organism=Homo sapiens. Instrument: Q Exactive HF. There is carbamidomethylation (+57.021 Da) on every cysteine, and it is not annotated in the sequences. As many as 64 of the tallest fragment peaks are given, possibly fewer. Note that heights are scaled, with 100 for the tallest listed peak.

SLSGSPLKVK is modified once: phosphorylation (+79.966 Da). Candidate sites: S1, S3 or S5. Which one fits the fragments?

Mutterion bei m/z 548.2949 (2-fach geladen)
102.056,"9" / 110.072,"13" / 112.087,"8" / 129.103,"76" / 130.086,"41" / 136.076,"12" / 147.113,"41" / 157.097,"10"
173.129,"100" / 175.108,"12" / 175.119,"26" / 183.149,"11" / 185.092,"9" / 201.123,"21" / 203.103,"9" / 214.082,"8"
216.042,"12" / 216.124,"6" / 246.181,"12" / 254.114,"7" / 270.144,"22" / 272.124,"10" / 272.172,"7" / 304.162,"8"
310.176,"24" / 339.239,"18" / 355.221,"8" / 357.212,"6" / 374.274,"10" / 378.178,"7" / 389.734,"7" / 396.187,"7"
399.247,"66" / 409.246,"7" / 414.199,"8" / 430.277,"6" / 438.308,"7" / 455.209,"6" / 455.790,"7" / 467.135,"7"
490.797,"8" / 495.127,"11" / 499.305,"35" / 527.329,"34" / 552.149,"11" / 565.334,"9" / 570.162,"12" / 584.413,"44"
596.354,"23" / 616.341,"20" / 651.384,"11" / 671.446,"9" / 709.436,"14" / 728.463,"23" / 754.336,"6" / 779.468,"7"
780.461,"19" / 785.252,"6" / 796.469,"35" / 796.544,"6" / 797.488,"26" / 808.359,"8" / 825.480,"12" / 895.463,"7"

The modification resides on S3; written in full, SLS[Phospho]GSPLKVK. Fits S3, not S1: b2 at 201.123 and y8 at 895.463. The signal assigned to y6 at 671.446 and y7 at 728.463 is compatible with S3 and not with S5.

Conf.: 0.99
Assigned peaks:
129.10 y1-H2O
130.09 y1-NH3
147.11 y1
157.10 int(SP-CO)
173.13 a2
185.09 int(SP)
201.12 b2
246.18 y2
270.14 b3-H3PO4
339.24 int(PLK)
374.27 y3
399.25 y8-H3PO4 2+
414.20 b5-H3PO4
438.31 int(PLKV)
455.79 y9-H3PO4 2+
499.31 prec-H3PO4 2+
584.41 y5
671.45 y6
728.46 y7
797.49 y8-H3PO4
895.46 y8